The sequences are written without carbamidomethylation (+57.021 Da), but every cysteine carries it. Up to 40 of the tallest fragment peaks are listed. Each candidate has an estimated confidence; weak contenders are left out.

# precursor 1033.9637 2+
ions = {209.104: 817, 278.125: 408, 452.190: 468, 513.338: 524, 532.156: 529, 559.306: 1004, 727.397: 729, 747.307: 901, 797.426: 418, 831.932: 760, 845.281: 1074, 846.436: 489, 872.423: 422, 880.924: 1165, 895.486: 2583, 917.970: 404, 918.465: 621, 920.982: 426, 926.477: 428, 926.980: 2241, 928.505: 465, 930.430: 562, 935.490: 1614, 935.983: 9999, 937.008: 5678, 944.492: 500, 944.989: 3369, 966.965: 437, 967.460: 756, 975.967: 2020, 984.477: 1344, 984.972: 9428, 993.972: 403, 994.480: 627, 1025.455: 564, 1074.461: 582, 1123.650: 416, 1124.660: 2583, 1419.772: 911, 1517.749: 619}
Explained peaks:
984.972  prec-H3PO4²⁺
895.486  y9
1124.660  y11
880.924  y17-H3PO4²⁺
845.281  b8-H3PO4
559.306  y5
1419.772  y14-H3PO4
209.104  b2
727.397  y7
1517.749  y14
1074.461  b10-H3PO4
1025.455  prec-NH3²⁺
532.156  b5-H2O
452.190  b5-H3PO4
797.426  y16-H3PO4²⁺
278.125  b3-H3PO4
Possible identities:
  HAS[Phospho]SSPES[Phospho]PK[Label:2H(4)]PAPAPGSHR[Label:13C(6)] 75%
  HASSS[Phospho]PES[Phospho]PK[Label:2H(4)]PAPAPGSHR[Label:13C(6)] 10%
  other 15%
Same sequence; the site is what is uncertain.
Protein: Serine/arginine repetitive matrix protein 2 (SRRM2, Q9UQ35) | Measured neutral mass: 2065.913 Da

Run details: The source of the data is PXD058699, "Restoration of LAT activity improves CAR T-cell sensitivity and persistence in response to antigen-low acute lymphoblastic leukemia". This one is from Homo sapiens. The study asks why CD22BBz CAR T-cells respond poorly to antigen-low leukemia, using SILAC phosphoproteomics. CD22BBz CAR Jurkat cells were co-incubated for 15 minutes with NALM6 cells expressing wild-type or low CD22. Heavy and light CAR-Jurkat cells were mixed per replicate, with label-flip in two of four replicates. Sample details: strain: Jurkat (CD22BBz CAR clone) co-incubated with NALM6; material: cells; time: 15 min co-incubation; extract: phosphopeptides (TiO2 and Fe-NTA enrichment); fraction: high pH fraction 11. The enzyme used for digestion was trypsin. Mass spectrometer Q Exactive HF-X, fragmentation HCD.